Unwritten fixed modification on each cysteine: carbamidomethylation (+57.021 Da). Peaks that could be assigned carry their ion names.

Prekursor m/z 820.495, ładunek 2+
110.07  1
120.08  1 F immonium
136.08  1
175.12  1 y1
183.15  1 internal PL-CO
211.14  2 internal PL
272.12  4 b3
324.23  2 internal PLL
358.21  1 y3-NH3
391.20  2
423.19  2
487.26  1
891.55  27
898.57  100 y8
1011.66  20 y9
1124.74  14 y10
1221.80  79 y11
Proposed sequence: VGDFPLLPLSLLLSR - 90%
Modified residues: none
Chemical formula: C78H130N18O20
Calculated mass: 1638.9709 Da
Intensity explained: 87%
Precursor neutral mass: 1638.975 Da
Order taken from the database: V1-D3, P8-S14

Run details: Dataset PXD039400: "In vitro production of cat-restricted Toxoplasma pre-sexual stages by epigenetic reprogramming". Organisms in this study: Homo sapiens and Toxoplasma gondii RH. The sample: strain: RH AP2XII-1 mAID / AP2XI-2 mAID; material: infected human foreskin fibroblast cells; genotype: AP2XII-1 and AP2XI-2 conditional double knockdown (auxin-inducible degron); treatment: indole-3-acetic acid (AP2 depletion); time: 48 h; medium: DMEM with 10% fetal bovine serum. Protease for the digest: trypsin. Instrument for these spectra: Q Exactive HF.